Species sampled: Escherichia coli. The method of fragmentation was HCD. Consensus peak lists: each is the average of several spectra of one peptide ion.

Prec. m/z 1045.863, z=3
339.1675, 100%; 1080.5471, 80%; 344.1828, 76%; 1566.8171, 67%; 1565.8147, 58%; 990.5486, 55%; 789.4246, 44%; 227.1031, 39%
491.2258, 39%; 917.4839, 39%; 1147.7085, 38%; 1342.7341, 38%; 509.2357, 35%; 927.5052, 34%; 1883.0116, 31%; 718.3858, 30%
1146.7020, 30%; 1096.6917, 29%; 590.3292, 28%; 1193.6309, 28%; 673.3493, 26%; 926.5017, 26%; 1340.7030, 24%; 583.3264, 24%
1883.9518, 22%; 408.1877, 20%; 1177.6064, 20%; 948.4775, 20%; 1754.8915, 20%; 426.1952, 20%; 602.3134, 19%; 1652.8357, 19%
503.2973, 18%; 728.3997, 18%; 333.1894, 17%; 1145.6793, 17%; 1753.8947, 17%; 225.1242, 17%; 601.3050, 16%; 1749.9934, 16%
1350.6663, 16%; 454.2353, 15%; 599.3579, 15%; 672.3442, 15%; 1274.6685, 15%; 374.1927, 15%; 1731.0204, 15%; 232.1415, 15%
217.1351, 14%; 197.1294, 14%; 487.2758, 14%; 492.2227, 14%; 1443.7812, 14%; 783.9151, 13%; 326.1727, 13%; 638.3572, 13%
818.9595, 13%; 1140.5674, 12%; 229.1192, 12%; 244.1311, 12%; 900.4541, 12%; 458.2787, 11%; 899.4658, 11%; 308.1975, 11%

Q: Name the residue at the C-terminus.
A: That is arginine (R).

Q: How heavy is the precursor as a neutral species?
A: Subtract 1.00728 from the m/z and multiply the result by 3: 3134.567 Da.

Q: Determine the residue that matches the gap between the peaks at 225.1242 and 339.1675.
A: gap=114.0433; residue=asparagine (N); residue mass=114.0429

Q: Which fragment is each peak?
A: {"y2": 232.14, "y3": 333.19, "y5": 503.30, "y6": 590.33, "y7": 718.39, "y8": 789.42, "y9": 917.48, "y10": 1080.55, "y11": 1193.63, "y12": 1340.70, "y14": 1565.81, "y15": 1652.84, "y16": 1753.89, "b2": 225.12, "b3": 339.17, "b4": 426.20, "b10": 1140.57, "y9-H2O": 899.47, "y9-NH3": 900.45, "b4-H2O": 408.19, "b5-H2O": 509.24, "a2": 197.13, "internal LET-H2O": 326.17, "internal LET": 344.18, "internal YQAQ": 491.23, "internal PFQLL": 599.36, "internal PFQLLE": 728.40, "internal YQAQ isotope": 492.22, "y14 isotope": 1566.82, "y16 isotope": 1754.89}

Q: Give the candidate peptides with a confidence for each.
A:
  E(pyro)LNSTQPFQLLETSPQFIYQAQSGLTGR (high, 99%)

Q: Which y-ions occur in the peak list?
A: y2, y3, y5, y6, y7, y8, y9, y10, y11, y12, y14, y15 and y16.

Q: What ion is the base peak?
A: Identity of m/z 339.1675: b3 - the first 3 residues (ELN), charge 1+.